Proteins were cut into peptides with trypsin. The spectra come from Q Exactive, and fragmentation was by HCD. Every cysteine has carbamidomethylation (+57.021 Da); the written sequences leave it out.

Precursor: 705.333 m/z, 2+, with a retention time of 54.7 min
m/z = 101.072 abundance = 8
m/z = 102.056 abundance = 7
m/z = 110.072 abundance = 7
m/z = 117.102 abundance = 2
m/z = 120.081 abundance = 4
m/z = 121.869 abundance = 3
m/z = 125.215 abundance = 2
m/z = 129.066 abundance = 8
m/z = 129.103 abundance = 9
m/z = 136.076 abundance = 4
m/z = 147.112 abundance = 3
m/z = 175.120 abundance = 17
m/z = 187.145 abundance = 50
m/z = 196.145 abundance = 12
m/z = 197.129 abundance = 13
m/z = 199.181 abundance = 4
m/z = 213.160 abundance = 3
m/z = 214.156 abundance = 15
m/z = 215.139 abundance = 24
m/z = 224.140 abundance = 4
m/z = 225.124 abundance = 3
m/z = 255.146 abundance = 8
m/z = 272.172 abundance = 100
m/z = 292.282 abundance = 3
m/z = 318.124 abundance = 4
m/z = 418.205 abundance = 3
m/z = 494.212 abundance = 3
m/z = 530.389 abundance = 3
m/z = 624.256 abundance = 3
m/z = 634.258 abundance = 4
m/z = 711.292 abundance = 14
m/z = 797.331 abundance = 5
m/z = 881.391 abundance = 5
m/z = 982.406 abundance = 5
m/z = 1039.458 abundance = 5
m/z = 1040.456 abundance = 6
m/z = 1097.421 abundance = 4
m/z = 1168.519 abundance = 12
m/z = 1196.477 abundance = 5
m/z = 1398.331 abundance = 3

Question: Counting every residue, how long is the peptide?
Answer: It contains 13 residues.

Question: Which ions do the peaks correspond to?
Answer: {"175.120": "y1", "214.156": "a2", "711.292": "y6", "1168.519": "y11", "101.072": "a1", "102.056": "Imm-E", "1040.456": "y10 iso1", "881.391": "y8", "1039.458": "y10", "318.124": "y2-NH3", "224.140": "b2-H2O", "624.256": "y5", "225.124": "b2-NH3"}

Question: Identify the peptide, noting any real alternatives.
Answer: QIEGTGISMSACR (confidence 0.99)

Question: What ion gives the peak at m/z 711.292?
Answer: m/z 711.292 is y6: the last 6 residues (SMSACR), charge 1+.